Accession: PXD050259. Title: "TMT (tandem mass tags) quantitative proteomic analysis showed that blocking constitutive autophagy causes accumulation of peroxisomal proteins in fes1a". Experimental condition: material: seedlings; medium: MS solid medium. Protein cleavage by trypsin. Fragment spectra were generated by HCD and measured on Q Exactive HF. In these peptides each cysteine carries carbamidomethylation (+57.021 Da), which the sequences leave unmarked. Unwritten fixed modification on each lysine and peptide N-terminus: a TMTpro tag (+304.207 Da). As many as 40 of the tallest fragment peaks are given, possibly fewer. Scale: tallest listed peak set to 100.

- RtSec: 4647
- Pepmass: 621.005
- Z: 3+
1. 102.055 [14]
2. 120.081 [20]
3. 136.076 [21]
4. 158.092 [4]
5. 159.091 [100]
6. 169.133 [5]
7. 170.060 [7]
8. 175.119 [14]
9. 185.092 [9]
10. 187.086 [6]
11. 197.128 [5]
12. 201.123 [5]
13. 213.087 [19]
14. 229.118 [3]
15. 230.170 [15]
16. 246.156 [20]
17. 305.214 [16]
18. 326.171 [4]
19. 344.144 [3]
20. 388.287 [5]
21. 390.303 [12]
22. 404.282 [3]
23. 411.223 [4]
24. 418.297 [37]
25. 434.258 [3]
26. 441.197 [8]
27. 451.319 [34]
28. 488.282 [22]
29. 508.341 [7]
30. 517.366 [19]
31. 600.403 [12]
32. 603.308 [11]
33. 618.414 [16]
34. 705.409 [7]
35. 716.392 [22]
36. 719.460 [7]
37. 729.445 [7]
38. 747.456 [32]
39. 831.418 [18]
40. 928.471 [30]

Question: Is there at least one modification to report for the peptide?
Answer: No modification to report.

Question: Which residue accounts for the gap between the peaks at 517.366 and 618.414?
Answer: The gap comes to 101.048. The residue that fits is threonine (T), residue mass 101.048.

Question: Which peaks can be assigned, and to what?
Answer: {"159.091": "Imm-W", "418.297": "b1", "747.456": "b4", "928.471": "y8", "716.392": "y6", "488.282": "y4", "246.156": "y2", "517.366": "b2", "213.087": "internal PD", "831.418": "y7", "618.414": "b3", "305.214": "tag ion", "102.055": "Imm-E", "175.119": "y1", "600.403": "b3-H2O", "390.303": "a1", "603.308": "y5", "185.092": "internal PD-CO", "441.197": "internal PDLD", "729.445": "b4-H2O", "719.460": "a4", "201.123": "internal VT", "326.171": "internal PDL", "158.092": "y1-NH3", "229.118": "internal DL", "344.144": "internal DLD"}

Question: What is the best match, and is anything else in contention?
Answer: IVTEWPDLDLEAR
Probability correct: 99%
Other possibilities: nothing close

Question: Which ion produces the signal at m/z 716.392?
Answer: At m/z 716.392: y6, corresponding to the last 6 residues (LDLEAR), charge 1+.

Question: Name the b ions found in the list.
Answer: b1, b2, b3 and b4.

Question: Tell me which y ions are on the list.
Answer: y1, y2, y4, y5, y6, y7 and y8.